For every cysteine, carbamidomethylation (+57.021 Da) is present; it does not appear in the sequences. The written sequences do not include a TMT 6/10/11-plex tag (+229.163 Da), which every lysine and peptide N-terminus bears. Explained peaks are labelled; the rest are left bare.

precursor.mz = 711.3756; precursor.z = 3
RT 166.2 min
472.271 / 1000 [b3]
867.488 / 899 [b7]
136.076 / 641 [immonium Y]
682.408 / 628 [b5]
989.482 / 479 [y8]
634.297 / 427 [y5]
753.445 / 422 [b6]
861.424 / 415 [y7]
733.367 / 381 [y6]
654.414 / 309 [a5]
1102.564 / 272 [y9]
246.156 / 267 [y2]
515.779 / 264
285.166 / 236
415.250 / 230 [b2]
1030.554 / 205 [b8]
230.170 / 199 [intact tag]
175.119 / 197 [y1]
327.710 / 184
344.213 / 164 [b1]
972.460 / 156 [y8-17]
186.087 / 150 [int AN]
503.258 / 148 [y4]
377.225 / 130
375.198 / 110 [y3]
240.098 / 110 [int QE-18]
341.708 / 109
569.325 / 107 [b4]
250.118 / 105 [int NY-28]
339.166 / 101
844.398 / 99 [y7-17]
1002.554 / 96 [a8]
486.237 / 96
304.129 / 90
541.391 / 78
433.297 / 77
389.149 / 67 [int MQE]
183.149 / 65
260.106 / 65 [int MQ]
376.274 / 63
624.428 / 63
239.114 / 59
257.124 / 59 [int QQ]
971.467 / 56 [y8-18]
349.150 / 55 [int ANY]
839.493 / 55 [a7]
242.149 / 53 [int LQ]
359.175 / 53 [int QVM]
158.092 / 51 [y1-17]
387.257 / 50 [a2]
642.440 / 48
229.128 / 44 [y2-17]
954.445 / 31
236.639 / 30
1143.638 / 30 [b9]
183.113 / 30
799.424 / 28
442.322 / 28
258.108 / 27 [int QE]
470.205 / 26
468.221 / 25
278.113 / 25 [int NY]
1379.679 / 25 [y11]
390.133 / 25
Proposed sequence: NAGPIANYLQQVMQEAR
How sure: 0.99
Other possibilities: nothing close
Modified residues: only the fixed ones; Calculated monoisotopic mass: 2131.1047 Da; Bond coverage: 16 of 16; Protein match: Schlafen family member 5 (SLFN5, Q08AF3); Protein positions: 714-730; Species: Homo sapiens; Precursor neutral mass: 2131.105 Da; Order not fixed by the main ion series: none

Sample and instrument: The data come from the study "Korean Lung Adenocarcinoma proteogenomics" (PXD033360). Origin (species): Homo sapiens. Cleaved with trypsin. Run on Q Exactive, fragmented with HCD.